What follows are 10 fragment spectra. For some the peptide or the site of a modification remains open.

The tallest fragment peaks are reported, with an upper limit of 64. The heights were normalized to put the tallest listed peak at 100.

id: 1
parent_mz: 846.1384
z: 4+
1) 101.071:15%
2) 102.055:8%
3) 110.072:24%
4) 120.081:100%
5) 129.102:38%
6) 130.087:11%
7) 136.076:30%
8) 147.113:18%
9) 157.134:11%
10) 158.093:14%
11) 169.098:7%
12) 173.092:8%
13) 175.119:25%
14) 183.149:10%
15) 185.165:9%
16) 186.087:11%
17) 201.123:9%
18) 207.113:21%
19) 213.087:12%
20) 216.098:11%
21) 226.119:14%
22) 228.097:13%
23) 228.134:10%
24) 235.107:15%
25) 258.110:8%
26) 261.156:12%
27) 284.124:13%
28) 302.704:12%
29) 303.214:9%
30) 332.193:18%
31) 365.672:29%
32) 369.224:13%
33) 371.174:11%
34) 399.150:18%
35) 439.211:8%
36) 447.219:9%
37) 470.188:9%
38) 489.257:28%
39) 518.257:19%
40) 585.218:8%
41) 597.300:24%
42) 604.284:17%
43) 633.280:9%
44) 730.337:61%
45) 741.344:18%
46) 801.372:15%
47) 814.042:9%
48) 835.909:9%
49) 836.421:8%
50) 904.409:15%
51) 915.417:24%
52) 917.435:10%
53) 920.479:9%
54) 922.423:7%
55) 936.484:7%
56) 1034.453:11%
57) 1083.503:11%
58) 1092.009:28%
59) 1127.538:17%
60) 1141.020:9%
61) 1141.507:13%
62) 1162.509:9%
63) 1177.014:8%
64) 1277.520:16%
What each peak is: 147.11 y_1 +K, 261.16 y_2 +N, 332.19 y_3 +A, 447.22 y_4 +D, 518.26 y_5 +A, 633.28 y_6 +D, 730.34 y_7 +P, 365.67 y_7^2+, 801.37 y_8 +A, 915.42 y_9 +N, 235.11 b_2 +FS, 129.10 y_1-18, 130.09 y_1-17, 835.91 b_15-98^2+, 1092.01 b_19-98^2+, 1127.54 b_20-98^2+, 207.11 a_2, 158.09 int. NA-28, 169.10 int. AP, 186.09 int. NA, 201.12 int. LS, 213.09 int. PD, 228.13 int. IN, 258.11 int. ADA, 284.12 int. APD, 399.15 int. PDAD, 470.19 int. PDADA, 101.07 Q immonium, 102.06 E immonium, 120.08 F immonium, 136.08 Y immonium
Interpretation: FSS[Phospho]QLSNRPSAERLDYFSDAINAPDADANK selected as M+2
Probability: 0.35
Next best: FSSQLS[Phospho]NRPSAERLDYFSDAINAPDADANK selected as M+2 (prob. 0.30); FSSQLSNRPS[Phospho]AERLDYFSDAINAPDADANK selected as M+2 (prob. 0.25)
Localization is not certain.

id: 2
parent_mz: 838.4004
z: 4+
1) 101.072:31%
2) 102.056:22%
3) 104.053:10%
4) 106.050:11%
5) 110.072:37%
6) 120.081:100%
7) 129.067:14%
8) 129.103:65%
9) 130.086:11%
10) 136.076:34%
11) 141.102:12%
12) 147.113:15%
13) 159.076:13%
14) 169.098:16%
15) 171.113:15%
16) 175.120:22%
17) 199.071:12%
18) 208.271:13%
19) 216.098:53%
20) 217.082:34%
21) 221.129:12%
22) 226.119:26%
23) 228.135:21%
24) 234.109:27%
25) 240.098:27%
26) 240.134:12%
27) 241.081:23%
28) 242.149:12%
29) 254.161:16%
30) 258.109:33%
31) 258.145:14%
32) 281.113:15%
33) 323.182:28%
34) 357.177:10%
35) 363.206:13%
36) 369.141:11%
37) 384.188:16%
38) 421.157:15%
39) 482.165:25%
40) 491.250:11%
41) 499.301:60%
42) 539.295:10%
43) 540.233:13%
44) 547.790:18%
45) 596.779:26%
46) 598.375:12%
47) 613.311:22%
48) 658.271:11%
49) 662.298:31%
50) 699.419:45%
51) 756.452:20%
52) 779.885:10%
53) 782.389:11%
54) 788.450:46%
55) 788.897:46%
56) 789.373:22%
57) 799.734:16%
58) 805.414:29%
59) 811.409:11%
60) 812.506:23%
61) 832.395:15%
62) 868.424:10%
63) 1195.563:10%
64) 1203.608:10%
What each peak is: 106.05 y_1 +S, 234.11 y_2 +Q, 540.23 b_10^2+, 596.78 b_11^2+ +L, 662.30 b_12^2+ +M, 1195.56 b_23^2+, 216.10 y_2-18, 217.08 y_2-17, 491.25 b_10-98^2+, 547.79 b_11-98^2+, 613.31 b_12-98^2+, 240.10 int. GAE-18, 258.11 int. GAE, 357.18 int. QEV, 539.30 int. PVADR, 101.07 Q immonium, 102.06 E immonium, 104.05 M immonium
Interpretation: KRGQS[Phospho]GQGAELMPVADRPSTATALQEQEVQS selected as M+1
Probability: 0.85
Next best: none close
Explained intensity: 28%
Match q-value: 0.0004

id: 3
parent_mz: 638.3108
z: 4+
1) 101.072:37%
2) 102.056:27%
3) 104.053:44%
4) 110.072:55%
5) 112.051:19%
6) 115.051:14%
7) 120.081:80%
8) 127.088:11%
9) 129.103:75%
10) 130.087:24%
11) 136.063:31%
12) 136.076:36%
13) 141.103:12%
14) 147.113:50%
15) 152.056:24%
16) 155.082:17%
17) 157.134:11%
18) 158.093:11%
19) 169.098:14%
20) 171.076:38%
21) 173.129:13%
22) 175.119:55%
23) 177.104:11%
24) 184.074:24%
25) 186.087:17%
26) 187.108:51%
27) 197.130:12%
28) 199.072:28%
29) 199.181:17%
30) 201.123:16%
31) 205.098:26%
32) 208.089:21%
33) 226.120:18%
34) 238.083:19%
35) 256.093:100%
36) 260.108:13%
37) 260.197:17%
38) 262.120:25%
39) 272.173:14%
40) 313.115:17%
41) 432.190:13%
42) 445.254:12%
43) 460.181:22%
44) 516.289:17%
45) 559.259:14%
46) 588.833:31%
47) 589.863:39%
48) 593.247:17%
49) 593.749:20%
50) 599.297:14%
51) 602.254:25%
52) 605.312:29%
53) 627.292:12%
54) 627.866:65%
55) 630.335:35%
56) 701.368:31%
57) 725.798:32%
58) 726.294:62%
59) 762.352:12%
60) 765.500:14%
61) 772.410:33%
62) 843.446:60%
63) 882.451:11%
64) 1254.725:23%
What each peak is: 175.12 y_1 +R, 445.25 y_4 +QAA, 516.29 y_5 +A, 630.34 y_6 +N, 701.37 y_7 +A, 772.41 y_8 +A, 843.45 y_9 +A, 186.09 b_2 +AN, 602.25 b_11-18^2+, 158.09 a_2, 101.07 Q immonium, 104.05 M immonium, 110.07 H immonium
Interpretation: ANT[Phospho]ISHVDTTTMQLIAAANAQAAR selected as M+1
Probability: 0.55
Next best: ANTIS[Phospho]HVDTTTMQLIAAANAQAAR selected as M+1 (prob. 0.25)
Localization is not certain.

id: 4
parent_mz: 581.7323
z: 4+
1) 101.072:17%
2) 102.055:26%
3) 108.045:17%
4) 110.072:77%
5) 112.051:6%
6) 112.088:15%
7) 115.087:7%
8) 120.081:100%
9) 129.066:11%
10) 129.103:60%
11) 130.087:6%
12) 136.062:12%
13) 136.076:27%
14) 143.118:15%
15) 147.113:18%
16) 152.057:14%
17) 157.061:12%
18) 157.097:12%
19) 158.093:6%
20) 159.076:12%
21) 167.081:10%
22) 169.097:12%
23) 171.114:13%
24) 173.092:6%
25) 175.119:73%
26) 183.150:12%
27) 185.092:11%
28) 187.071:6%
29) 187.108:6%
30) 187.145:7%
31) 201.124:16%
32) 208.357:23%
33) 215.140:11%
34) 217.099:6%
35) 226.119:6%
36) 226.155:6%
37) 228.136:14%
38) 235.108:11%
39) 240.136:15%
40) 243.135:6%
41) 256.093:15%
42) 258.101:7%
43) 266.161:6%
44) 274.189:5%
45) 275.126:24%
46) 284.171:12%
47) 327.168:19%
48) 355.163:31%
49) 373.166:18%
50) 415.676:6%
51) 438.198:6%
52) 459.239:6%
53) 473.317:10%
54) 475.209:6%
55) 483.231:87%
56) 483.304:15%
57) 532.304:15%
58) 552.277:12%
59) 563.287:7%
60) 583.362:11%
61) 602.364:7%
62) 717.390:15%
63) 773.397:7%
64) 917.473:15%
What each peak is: 175.12 y_1 +R, 274.19 y_2 +V, 473.32 y_4 +AK, 602.36 y_5 +E, 717.39 y_6 +D, 917.47 y_8 +AE, 459.24 y_8^2+, 552.28 y_10^2+ +GE, 275.13 b_2 +HH, 475.21 b_4 +AE, 159.08 b_4^3+, 158.09 y_1-17, 102.06 E immonium, 110.07 H immonium, 112.09 R-17 immonium
Interpretation: HHAESSS[Phospho]SSDDGEAEDEAKVR selected as M+1
Probability: 0.20
Next best: HHAESSSSS[Phospho]DDGEAEDEAKVR selected as M+1 (prob. 0.20); HHAES[Phospho]SSSSDDGEAEDEAKVR selected as M+1 (prob. 0.20); HHAESSSS[Phospho]SDDGEAEDEAKVR selected as M+1 (prob. 0.15)
Localization is not certain.

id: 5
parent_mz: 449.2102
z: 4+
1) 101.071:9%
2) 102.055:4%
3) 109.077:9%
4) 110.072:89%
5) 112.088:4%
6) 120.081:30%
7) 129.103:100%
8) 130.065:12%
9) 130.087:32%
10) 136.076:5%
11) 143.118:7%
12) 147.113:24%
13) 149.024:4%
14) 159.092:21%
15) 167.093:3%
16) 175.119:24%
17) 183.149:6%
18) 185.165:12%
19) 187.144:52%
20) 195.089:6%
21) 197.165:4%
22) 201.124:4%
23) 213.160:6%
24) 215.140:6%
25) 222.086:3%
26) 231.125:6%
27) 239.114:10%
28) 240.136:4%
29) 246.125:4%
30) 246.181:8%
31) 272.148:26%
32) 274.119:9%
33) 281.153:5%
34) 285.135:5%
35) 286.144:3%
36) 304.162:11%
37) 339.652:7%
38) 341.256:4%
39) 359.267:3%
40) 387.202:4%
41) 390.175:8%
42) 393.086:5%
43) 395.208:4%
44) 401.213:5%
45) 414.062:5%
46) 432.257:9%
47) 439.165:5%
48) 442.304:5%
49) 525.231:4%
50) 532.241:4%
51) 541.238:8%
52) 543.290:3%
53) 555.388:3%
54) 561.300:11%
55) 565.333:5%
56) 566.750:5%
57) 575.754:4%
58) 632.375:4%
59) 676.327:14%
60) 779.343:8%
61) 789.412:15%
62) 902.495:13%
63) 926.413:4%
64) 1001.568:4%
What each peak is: 147.11 y_1 +K, 246.18 y_2 +V, 359.27 y_3 +L, 632.38 y_5 +SW, 239.11 b_2 +TH, 439.17 b_7^2+, 129.10 y_1-18, 130.09 y_1-17, 341.26 y_3-18, 779.34 b_7-98, 390.18 b_7-98^2+, 926.41 b_8-98, 532.24 b_9-98^2+, 575.75 b_10-98^2+, 387.20 int. SWL, 102.06 E immonium, 110.07 H immonium, 112.09 R-17 immonium, 120.08 F immonium, 159.09 W immonium
Interpretation: THS[Phospho]RAEDFHSWLVK selected as M+1
Probability: 0.90
Next best: none close
Explained intensity: 50%

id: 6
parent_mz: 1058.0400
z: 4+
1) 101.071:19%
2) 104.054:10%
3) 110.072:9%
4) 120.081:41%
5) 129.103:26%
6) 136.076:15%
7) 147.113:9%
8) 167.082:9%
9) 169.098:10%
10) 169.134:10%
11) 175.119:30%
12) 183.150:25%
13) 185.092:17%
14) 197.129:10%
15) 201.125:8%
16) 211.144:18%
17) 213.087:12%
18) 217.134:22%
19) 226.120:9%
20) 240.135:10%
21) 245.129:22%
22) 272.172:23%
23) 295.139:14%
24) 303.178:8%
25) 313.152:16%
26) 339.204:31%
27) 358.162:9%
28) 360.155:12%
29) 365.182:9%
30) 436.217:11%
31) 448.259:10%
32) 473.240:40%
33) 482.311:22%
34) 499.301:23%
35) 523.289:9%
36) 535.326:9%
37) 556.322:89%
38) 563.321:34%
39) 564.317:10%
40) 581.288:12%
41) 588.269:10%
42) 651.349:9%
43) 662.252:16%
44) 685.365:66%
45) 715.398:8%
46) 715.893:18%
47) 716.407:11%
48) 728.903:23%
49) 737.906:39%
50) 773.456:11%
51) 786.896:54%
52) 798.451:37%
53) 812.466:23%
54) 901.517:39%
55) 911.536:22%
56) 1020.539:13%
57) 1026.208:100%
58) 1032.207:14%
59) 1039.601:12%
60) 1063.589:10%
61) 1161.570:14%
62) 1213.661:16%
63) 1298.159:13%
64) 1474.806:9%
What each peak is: 175.12 y_1 +R, 303.18 y_2 +Q, 499.30 y_4 +PV, 556.32 y_5 +G, 685.37 y_6 +E, 798.45 y_7 +I, 911.54 y_8 +L, 1039.60 y_9 +Q, 786.90 y_14^2+, 563.32 b_5, 773.46 b_7 +PL, 901.52 b_8 +Q, 1213.66 b_11 +PSQ, 1474.81 y_14-98, 737.91 y_14-98^2+, 535.33 a_5, 167.08 int. PS-18, 169.13 int. PV-28, 183.15 int. LP-28, 185.09 int. PS, 197.13 int. PV, 211.14 int. LP, 213.09 int. DP, 217.13 int. PF-28, 226.12 int. QP, 245.13 int. PF, 295.14 int. QPS-18, 313.15 int. QPS, 339.20 int. PLQ, 358.16 int. LED, 360.16 int. DPF, 473.24 int. DPFL, 523.29 int. PLQPS, 651.35 int. PLQPSQ, 662.25 int. PPTS[Phospho]AQ, 101.07 Q immonium, 120.08 F immonium, 136.08 Y immonium
Interpretation: KYTGLPLQPSQPIATTELEDPFLDPPTS[Phospho]AQLIEGPVQR selected as M+2
Probability: 0.70
Next best: KYTGLPLQPSQPIATTELEDPFLDPPT[Phospho]SAQLIEGPVQR selected as M+2 (prob. 0.20)
Localization is not certain.

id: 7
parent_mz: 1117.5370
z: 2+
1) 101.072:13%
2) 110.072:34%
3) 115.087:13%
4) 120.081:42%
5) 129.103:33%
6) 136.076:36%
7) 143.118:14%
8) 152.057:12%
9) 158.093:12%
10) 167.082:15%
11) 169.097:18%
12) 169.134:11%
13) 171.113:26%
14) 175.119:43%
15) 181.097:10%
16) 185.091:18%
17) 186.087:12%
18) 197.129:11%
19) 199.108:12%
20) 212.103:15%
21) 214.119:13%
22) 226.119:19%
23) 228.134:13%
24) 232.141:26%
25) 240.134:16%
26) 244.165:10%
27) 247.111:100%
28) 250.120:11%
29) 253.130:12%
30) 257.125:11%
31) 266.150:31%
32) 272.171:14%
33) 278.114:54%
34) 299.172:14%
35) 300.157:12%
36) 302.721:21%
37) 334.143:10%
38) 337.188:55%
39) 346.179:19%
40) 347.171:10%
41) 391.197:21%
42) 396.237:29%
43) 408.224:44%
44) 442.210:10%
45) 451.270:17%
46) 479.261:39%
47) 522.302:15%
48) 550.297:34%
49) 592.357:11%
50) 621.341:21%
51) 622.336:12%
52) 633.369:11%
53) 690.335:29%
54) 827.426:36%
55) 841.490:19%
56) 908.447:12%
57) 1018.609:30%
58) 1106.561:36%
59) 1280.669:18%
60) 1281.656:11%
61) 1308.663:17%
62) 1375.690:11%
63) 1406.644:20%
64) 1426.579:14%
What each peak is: 175.12 y_1 +R, 232.14 y_2 +G, 346.18 y_3 +N, 1106.56 y_11, 278.11 b_2 +YN, 391.20 b_3 +L, 158.09 y_1-17, 250.12 a_2, 257.13 int. AGQ, 299.17 int. NLA, 101.07 Q immonium, 120.08 F immonium, 136.08 Y immonium
Interpretation: YNLAGQLNAT[Phospho]PTGGTFTVNGR selected as M+2
Probability: 0.60
Next best: none close

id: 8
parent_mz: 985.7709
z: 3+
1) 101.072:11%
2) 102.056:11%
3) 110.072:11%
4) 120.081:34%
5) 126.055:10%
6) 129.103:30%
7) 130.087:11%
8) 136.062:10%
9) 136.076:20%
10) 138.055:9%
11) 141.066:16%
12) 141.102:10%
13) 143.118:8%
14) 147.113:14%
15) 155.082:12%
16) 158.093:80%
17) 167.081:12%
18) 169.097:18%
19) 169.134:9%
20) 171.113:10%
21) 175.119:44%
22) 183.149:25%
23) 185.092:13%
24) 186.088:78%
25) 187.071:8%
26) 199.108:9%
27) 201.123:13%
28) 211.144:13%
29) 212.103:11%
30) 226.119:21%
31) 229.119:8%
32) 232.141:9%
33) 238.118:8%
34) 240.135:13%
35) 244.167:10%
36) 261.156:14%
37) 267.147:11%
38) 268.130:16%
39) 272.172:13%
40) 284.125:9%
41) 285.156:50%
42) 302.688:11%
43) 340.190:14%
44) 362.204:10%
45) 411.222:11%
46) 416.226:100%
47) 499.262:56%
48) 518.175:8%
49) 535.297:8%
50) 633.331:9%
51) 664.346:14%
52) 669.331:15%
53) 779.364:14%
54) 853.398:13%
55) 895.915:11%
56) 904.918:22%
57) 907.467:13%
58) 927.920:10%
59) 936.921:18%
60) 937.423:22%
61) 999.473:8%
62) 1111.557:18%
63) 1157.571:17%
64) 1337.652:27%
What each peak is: 175.12 y_1 +R, 232.14 y_2 +G, 416.23 y_4 +PS, 186.09 b_2 +NA, 285.16 b_3 +V, 499.26 y_5-98, 1157.57 y_13-98, 267.15 b_3-18, 268.13 b_3-17, 158.09 a_2, 143.12 int. AV-28, 167.08 int. PS-18, 171.11 int. AV, 183.15 int. PI-28, 185.09 int. PS, 187.07 int. GE, 211.14 int. PI, 340.19 int. PIE, 411.22 int. PIEA, 102.06 E immonium, 120.08 F immonium
Interpretation: NAVDNGEDPIEAFNNVGSGSGANKT[Phospho]PSGR selected as M+1
Probability: 0.75
Next best: NAVDN[Deamidated]GEDPIEAFNNVGSGSGANKT[Phospho]PSGR (prob. 0.10)
Deamidation and a 13C precursor both add about 1 Da.

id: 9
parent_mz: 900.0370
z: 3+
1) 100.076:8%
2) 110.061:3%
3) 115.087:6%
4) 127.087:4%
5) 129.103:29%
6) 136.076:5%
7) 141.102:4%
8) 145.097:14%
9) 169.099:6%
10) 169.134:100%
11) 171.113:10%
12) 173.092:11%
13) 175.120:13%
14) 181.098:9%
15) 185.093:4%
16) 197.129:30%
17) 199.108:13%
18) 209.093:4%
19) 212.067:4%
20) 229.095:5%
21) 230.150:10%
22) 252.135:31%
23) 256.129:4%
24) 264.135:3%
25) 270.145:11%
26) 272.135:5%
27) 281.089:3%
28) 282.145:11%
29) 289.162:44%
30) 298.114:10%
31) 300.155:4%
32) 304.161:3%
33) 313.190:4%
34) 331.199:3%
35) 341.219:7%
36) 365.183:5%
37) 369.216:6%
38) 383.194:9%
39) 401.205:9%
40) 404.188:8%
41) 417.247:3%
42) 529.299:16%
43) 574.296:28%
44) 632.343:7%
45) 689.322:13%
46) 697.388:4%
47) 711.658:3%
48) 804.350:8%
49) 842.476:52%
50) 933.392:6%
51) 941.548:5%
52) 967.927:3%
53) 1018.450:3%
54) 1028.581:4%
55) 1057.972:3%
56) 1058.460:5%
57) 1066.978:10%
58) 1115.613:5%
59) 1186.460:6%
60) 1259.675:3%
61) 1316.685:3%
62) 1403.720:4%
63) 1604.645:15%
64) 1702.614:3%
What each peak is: 175.12 y_1 +R, 289.16 y_2 +N, 404.19 y_3 +D, 574.30 y_5 +GI, 689.32 y_6 +D, 804.35 y_7 +D, 933.39 y_8 +E, 173.09 b_2 +AT, 270.15 b_3 +P, 369.22 b_4 +V, 272.14 y_2-17, 1702.61 y_15-98, 252.14 b_3-18, 145.10 a_2, 341.22 a_4, 256.13 int. PAS, 282.15 int. PTT-18, 300.16 int. PTT, 313.19 int. TTK-18, 331.20 int. TTK, 401.21 int. PTTT, 529.30 int. PTTTK, 136.08 Y immonium
Interpretation: ATPVPTTTKPASYS[Phospho]S[Phospho]DEDDGIDNR selected as M+1
Probability: 0.20
Next best: ATPVPTTTKPAS[Phospho]YSS[Phospho]DEDDGIDNR selected as M+1 (prob. 0.15); ATPVPTTTKPAS[Phospho]YS[Phospho]SDEDDGIDNR selected as M+1 (prob. 0.10); ATPVPTTTKPASY[Phospho]SS[Phospho]DEDDGIDNR selected as M+1 (prob. 0.10)
Localization is not certain.

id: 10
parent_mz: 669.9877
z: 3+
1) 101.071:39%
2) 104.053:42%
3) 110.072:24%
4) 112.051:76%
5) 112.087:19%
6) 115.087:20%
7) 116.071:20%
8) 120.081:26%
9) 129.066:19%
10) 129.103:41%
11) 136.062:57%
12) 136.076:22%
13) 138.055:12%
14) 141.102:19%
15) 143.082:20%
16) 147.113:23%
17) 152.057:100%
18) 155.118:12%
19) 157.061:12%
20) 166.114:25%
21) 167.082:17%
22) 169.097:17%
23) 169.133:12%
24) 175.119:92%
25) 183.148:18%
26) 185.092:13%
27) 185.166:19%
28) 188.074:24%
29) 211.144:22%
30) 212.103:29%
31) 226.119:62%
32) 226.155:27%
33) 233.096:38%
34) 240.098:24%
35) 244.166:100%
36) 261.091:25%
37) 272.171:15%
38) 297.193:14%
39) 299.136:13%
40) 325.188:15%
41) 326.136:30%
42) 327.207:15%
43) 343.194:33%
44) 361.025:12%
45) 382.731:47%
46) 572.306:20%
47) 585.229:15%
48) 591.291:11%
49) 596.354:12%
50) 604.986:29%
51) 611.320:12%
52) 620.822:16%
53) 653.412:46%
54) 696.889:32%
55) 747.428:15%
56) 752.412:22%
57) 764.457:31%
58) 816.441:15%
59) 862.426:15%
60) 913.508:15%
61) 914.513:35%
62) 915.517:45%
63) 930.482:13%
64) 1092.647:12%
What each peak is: 175.12 y_1 +R, 166.11 y_2^2+ +R, 862.43 y_7, 261.09 b_2 +ME, 596.35 y_5-98, 764.46 y_7-98, 382.73 y_7-98^2+, 696.89 y_13-98^2+, 233.10 a_2, 101.07 Q immonium, 104.05 M immonium, 112.09 R-17 immonium
Interpretation: MEQQSNSVQIPAS[Phospho]PVRR selected as M+1
Probability: 0.85
Next best: none close
Explained intensity: 24%
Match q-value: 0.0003

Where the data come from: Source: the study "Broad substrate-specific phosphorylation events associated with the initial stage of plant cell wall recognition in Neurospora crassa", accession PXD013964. The sample comes from Neurospora crassa. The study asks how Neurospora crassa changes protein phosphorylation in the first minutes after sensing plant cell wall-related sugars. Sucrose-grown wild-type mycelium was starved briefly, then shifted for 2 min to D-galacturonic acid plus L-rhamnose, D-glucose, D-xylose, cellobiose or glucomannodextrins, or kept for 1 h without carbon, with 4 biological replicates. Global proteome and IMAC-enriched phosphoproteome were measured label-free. The proteins underwent trypsin digestion. MS/MS acquired on Q Exactive.